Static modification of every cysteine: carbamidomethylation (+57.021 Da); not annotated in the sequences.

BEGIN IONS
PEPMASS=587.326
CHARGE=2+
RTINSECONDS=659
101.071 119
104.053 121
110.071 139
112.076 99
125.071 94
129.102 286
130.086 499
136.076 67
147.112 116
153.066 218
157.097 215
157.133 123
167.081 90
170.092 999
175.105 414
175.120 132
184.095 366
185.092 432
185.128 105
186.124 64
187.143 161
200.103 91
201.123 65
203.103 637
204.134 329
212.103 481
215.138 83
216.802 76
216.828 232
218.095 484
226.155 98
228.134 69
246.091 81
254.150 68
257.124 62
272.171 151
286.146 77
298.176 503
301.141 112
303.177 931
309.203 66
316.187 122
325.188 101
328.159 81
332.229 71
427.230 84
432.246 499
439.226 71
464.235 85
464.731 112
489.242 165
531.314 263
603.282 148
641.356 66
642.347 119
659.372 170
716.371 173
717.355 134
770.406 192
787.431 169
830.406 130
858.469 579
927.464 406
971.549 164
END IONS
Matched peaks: imm Q = 101.07; y1-H2O = 129.10; y1-NH3 = 130.09; y1 = 147.11; a2 = 175.11; b2-H2O = 185.09; y2-H2O = 186.12; b2 = 203.10; y2 = 204.13; b3-H2O = 298.18; b3 = 316.19; internal AQQV = 427.23; y3 = 432.25; y4 = 531.31; y5-NH3 = 642.35; y5 = 659.37; y6-NH3 = 770.41; y6 = 787.43; y7 = 858.47; y8 = 971.55
Peptide matches:
  TTIAQQVK[Succinyl]GK, very strong, 99%
Elemental formula: C50H88N14O18
Calculated monoisotopic mass: 1172.6401 Da
Matched intensity: 42%
Backbone bonds with an ion: 8 of 9
Protein match: Vesicle-fusing ATPase (Nsf, P46460)
Position in protein: 692-701
Protein's organism: Mus musculus
Order not fixed by the main ion series: none

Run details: Sampled organism(s): Mus musculus. Digest: trypsin. The fragmentation method was HCD, and the measurements were made on Q Exactive HF.